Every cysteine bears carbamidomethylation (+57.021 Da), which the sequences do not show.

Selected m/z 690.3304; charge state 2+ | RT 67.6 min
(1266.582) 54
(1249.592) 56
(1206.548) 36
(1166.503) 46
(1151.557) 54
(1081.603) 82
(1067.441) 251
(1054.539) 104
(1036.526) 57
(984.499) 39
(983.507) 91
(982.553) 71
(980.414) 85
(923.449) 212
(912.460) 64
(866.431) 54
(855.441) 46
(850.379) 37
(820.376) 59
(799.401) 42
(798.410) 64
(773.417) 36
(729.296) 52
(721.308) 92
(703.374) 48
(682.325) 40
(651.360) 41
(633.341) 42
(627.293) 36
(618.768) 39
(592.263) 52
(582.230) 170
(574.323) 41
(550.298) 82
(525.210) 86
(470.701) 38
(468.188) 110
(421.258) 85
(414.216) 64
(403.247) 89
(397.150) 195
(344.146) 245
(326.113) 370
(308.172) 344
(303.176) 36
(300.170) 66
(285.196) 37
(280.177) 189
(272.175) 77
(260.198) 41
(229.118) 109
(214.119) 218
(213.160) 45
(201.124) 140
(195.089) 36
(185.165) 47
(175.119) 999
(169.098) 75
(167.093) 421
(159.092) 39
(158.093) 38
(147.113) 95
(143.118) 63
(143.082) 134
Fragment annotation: y1 at 147.113, y2 at 260.198, y5 at 574.323, y6 at 703.374, y7 at 866.431, y8 at 923.449, y9 at 1036.526, y10 at 1151.557, y11 at 1266.582, b2 at 229.118, b3 at 344.146, a2 at 201.124
Candidates:
1. IDDLGYENEALK, 90%
PTMs: none; Formula: C60H94N14O23; Theoretical neutral mass: 1378.6616 Da; Precursor mass error: -11.1 ppm; Matched intensity: 17%; Backbone bonds with an ion: 9 of 11; Source protein: Vitellogenin domain-containing protein (101743290, A0A8R2M810); Measured neutral mass: 1378.646 Da; Order taken from the database: N8-A10

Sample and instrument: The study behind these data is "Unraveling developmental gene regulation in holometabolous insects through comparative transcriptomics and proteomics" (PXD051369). Sample species: Bombyx mori. Conditions of this sample: material: whole animal; time: egg, freshly laid (white); stage: egg. For digestion, trypsin was used. Fragment spectra were generated by HCD and measured on Orbitrap Exploris 480.